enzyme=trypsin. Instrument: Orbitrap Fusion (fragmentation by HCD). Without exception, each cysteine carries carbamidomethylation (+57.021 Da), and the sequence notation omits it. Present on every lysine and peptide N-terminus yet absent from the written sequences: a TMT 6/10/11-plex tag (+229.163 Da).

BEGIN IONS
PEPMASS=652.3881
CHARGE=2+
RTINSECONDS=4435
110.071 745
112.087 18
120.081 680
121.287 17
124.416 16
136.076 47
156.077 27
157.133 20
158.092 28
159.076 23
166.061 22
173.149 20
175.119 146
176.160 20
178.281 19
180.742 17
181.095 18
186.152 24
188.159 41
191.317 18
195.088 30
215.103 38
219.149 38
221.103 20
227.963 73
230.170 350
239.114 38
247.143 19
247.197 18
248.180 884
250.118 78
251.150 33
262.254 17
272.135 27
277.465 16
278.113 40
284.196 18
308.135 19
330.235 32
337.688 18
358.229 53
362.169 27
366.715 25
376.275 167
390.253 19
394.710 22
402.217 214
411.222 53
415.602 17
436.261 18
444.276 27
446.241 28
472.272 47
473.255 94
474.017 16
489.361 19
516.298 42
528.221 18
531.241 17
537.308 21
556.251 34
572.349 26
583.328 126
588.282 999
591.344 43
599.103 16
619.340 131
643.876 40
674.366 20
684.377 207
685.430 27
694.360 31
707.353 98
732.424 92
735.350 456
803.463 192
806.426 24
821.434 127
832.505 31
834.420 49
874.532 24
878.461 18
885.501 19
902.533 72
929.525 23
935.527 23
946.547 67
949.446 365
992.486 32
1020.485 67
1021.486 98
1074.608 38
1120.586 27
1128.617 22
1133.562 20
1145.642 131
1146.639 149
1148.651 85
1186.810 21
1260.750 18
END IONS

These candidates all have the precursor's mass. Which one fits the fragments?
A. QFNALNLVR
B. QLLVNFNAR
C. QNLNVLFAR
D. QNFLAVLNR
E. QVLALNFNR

Choice D (QNFLAVLNR). Match counts for b and y ions: 6 for A, 3 for B, 5 for C, 11 for D and 3 for E.

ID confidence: 0.99
Interpreted peaks:
* 112.087 = Imm-R-NH3
* 120.081 = Imm-F
* 158.092 = y1-NH3
* 175.119 = y1
* 230.170 = tag ion
* 272.135 = y2-NH3
* 284.196 = int. LAV
* 330.235 = a1
* 358.229 = b1
* 444.276 = a2
* 446.241 = int. NFLA
* 472.272 = b2
* 572.349 = y5
* 591.344 = a3
* 619.340 = b3
* 643.876 = precursor-NH3^2+
* 685.430 = y6
* 732.424 = b4
* 803.463 = b5
* 832.505 = y7
* 874.532 = a6
* 885.501 = b6-NH3
* 902.533 = b6
* 929.525 = y8-NH3
* 946.547 = y8